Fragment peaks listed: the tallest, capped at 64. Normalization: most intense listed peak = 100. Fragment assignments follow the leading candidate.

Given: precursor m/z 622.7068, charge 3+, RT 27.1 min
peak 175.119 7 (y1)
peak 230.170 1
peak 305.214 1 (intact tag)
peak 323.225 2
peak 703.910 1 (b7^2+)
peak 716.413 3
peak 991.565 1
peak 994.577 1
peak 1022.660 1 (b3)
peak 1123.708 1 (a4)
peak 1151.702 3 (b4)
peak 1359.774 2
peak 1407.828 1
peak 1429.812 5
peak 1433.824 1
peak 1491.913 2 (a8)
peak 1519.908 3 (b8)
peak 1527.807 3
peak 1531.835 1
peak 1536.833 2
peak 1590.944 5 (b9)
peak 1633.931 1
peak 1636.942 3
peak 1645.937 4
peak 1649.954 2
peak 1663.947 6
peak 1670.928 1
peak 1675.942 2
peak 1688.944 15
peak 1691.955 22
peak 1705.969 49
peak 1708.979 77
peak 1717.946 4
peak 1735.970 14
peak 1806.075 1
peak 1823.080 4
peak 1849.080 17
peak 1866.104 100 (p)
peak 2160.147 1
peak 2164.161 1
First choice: (+304.21)-RK(+304.21)EEPASLATR
Confidence: 0.90
Modifications: a TMTpro tag on the N-terminus and a TMTpro tag on K2 | Chemical formula: C68[13C]14H142N20[15N]4O24 | Calculated mass: 1865.0980 Da | Intensity explained: 33% | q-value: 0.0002 | Protein match: RAS protein activator like 1 (Rasal1, D3ZHY9) | Protein positions: 575-585 | Observed mass: 1865.099 Da | Order not shown by the fragments: R1-E3, P5-S7

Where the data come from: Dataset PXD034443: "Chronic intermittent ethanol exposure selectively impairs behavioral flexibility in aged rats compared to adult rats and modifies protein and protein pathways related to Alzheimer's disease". The sample derives from Rattus norvegicus. Sample details: material: hippocampus; time: aged (70 weeks old at start); tmt mix: ethanol gavage and water gavage rats; fraction: 6. Proteins were cut into peptides with trypsin. Spectrometer: Q Exactive HF.